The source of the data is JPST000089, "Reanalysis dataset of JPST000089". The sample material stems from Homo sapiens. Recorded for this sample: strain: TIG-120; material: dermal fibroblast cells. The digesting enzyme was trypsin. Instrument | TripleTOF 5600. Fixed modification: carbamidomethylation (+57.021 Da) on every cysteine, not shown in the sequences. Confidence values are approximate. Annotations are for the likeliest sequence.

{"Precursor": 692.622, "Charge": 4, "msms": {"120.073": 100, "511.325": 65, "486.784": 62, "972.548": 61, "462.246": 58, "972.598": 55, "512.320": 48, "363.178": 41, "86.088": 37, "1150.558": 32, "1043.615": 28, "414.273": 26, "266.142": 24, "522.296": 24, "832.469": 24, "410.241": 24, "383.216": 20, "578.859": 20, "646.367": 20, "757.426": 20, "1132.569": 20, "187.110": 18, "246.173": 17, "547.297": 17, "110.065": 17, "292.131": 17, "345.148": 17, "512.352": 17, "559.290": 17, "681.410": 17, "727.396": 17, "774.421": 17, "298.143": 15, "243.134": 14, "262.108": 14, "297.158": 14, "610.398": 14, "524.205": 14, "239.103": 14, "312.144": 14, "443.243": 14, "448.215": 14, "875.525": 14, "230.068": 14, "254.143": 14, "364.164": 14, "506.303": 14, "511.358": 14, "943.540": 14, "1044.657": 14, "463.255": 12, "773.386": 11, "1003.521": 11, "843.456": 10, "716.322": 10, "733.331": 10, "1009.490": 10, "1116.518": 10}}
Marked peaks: 414.27 (y(4)), 511.33 (y(5) +P), 610.40 (y(6) +V), 875.53 (y(9) +GHA), 972.55 (y(10) +P), 486.78 (y(10)^2), 1043.62 (y(11) +A), 522.30 (y(11)^2), 774.42 (b(7)), 1150.56 (b(10) +DNF), 363.18 (APGH internal), 462.25 (PGHAV internal)
Proposed sequence: GTLQQFVDNFFQSVLAPGHAVPPAVK
P(correct): 90%
Molecular formula: C129H195N33O35; Explained intensity: 33%; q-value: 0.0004; Protein match: Plexin-B2 (PLXNB2, O15031); Residues: 1630-1655; Protein's organism: Homo sapiens; Observed mass: 2766.459 Da